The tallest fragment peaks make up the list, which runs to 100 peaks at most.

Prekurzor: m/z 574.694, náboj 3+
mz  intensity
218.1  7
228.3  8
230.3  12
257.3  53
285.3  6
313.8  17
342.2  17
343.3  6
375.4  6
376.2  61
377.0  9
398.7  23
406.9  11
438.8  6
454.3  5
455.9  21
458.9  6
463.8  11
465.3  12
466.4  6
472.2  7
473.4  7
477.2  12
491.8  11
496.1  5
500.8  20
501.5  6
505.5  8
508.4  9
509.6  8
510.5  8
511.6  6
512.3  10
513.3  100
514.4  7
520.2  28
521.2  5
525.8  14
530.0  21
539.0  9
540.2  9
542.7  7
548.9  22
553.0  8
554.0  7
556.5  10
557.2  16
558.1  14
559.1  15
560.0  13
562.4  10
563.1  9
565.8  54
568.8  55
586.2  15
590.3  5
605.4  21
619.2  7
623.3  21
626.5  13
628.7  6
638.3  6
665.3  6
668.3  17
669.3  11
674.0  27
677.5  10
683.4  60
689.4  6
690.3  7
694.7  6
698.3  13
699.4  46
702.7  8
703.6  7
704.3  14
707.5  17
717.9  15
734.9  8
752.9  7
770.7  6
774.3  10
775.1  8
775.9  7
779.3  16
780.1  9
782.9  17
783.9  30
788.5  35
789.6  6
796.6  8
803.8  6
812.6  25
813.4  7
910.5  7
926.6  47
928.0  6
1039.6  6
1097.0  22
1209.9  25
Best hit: (tmt)-LENLLNLGLHK(tmt)
Est. probability: 99%
PTMs: a TMT 6/10/11-plex tag on the N-terminus and a TMT 6/10/11-plex tag on K11 | Formula: C73[13C]8H138N18[15N]2O20 | Backbone bonds with an ion: 9 of 10 | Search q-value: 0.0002 | Protein match: Dynein heavy chain 17 (PAPYR_7802, A0ABQ8UEL3)
Identified fragments: y2++ (257.3), y3++ (313.8), y4++ or y7+++ (342.2), y1 (376.2), y5++ (398.7), b5++ (406.9), b2-H2O (454.3), y6++ (455.9), b6++ (463.8), b2 (472.2), y7++ (512.3), y2 (513.3), y2 isotope (514.4), b8++ (548.9), b3 (586.2), b9++ (605.4), y3 (626.5), b10++ (674.0), y4 (683.4), b4 (699.4), y5 (796.6), b5 (812.6), b5 isotope (813.4), y6 (910.5), b6 (926.6), b7 (1039.6)

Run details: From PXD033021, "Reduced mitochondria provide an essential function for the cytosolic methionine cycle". The material is from Paratrimastix pyriformis. Sample details: material: cells; tmt channels: differential centrifugation subcellular fractions (LOPIT). Digestion was done with trypsin. Measured on Orbitrap Fusion (CID). MS2 resolution: low (0.5 m/z tolerance).